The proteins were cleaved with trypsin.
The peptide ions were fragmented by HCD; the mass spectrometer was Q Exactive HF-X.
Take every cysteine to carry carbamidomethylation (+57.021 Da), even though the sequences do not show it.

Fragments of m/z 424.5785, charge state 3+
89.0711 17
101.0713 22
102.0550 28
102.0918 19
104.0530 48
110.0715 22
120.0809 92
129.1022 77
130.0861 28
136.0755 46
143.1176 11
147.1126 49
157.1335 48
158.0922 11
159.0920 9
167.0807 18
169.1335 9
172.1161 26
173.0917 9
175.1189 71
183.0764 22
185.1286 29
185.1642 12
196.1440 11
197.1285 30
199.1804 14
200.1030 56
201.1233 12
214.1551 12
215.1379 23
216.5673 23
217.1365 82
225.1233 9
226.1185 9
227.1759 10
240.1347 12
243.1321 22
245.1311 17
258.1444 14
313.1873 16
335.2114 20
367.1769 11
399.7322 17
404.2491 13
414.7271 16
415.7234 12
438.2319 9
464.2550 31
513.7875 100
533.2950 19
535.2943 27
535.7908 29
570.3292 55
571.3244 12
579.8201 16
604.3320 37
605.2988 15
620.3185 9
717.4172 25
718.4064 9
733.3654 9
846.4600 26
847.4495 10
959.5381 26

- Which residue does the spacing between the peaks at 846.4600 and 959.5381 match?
  They sit 113.0781 apart, and that matches leucine or isoleucine (L/I) (residue mass 113.0841).

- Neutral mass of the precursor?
  M = (m/z − 1.00728) × 3 = 1270.714 Da.

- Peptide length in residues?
  Number of residues: 11.

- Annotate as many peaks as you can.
  147.1126 y(1), 404.2491 y(3), 533.2950 y(4), 604.3320 y(5), 717.4172 y(6), 846.4600 y(7), 959.5381 y(8), 579.8201 y(10)(2+), 185.1286 b(2), 313.1873 b(3), 129.1022 y(1)-18, 130.0861 y(1)-17, 258.1444 y(2)-18, 414.7271 y(7)-18(2+), 535.2943 y(9)-18(2+), 535.7908 y(9)-17(2+), 157.1335 a(2), 101.0713 imm Q, 102.0550 imm E

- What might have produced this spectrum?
  IAQLELAEKEK
Estimated confidence: almost certain
Competing matches: nothing close

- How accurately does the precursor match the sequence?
  By calculation the m/z is 424.5784, which means an error of +0.3 ppm.

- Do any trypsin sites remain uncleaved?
  The chain stayed uncut after K9, which makes 1.

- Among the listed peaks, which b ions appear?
  b2 and b3.